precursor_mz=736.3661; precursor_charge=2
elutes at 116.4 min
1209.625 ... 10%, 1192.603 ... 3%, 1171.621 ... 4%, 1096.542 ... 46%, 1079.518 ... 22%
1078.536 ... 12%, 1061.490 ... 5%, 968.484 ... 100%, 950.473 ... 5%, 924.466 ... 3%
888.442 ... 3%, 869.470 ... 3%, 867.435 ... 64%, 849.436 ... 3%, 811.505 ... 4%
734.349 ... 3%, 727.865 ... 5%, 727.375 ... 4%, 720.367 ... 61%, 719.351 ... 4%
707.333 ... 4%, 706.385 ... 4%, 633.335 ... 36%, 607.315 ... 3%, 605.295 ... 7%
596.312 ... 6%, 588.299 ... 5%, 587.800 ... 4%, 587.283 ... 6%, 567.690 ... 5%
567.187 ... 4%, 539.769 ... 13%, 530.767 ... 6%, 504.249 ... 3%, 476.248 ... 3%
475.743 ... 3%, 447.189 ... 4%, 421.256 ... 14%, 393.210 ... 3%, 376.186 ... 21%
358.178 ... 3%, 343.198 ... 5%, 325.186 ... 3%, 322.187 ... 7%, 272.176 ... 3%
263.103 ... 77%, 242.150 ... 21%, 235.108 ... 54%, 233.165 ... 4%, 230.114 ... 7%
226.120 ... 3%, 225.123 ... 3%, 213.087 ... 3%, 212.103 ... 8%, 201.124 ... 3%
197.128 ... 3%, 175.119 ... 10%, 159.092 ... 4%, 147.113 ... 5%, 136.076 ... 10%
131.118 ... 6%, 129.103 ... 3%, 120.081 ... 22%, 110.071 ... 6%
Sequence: DFLQTFSPDVFR
Confidence in the match: very strong
Molecular formula: C69H98N16O20; Calculated mass: 1470.7143 Da; Error: +2.3 ppm; Matched intensity: 84%; Bond coverage: 9 of 11; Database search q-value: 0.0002; Neutral mass: 1470.718 Da; Residues whose order the peaks leave open: D1-F2, P8-D9
Fragment assignments:
175.119	y1
322.187	y2
421.256	y3
633.335	y5
720.367	y6
867.435	y7
968.484	y8
1096.542	y9
1209.625	y10
263.103	b2
376.186	b3
504.249	b4
605.295	b5
950.473	y8-H2O
475.743	y8-H2O^2
1078.536	y9-H2O
1079.518	y9-NH3
539.769	y9-H2O^2
1192.603	y10-NH3
596.312	y10-H2O^2
358.178	b3-H2O
587.283	b5-H2O
734.349	b6-H2O
235.108	a2
476.248	a4
212.103	int QT-H2O
213.087	int PD
230.114	int QT
242.150	int LQ
325.186	int LQT-H2O
343.198	int LQT
447.189	int FSPD
120.081	imm F

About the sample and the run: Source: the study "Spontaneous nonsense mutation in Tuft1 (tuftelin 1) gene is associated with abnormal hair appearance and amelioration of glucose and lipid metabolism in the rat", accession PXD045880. The sample was prepared from Rattus norvegicus. Experimental condition: strain: BXH6 recombinant inbred; material: liver; genotype: wild type. Protein digestion was performed with trypsin. Note that the data were acquired on Orbitrap Exploris 480 with HCD fragmentation.